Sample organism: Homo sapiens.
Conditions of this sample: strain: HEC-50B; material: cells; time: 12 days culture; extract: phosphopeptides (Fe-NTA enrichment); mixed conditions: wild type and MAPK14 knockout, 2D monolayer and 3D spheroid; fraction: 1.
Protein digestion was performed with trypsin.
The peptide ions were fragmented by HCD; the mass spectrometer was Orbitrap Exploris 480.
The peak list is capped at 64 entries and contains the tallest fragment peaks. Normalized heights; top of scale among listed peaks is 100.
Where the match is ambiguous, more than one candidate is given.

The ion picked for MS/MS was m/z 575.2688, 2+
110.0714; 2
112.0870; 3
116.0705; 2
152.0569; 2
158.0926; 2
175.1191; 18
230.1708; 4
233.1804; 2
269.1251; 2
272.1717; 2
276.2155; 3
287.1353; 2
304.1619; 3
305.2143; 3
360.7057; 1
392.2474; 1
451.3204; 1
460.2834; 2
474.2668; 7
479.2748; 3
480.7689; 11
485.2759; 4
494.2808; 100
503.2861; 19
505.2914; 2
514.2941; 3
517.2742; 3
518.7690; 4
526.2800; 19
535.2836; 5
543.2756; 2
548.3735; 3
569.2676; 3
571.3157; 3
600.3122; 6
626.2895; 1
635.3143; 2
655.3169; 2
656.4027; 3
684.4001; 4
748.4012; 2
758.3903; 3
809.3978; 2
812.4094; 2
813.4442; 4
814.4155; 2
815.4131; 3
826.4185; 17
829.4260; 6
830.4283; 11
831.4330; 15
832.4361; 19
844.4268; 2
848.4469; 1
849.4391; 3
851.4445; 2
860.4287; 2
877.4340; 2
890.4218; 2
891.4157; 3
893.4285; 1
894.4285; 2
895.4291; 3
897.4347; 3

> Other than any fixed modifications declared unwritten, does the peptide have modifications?
Yes, the peptide is modified: a TMTpro tag on the N-terminus, oxidation on M1 and phosphorylation on S3.

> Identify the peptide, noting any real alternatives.
[TMTpro]-M[Oxidation]GS[Phospho]GIER (confidence 99%)

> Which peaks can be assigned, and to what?
112.0870: imm. R-NH3; 158.0926: y1-NH3; 175.1191: y1; 287.1353: y2-NH3; 304.1619: y2; 305.2143: cleaved tag; 474.2668: y4; 526.2800: precursor-H3PO4++; 600.3122: y6-H3PO4; 635.3143: b4-H3PO4; 748.4012: b5-H3PO4; 877.4340: b6-H3PO4

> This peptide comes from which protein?
Heterogeneous nuclear ribonucleoprotein M (HNRNPM, P52272), residues 450 to 456.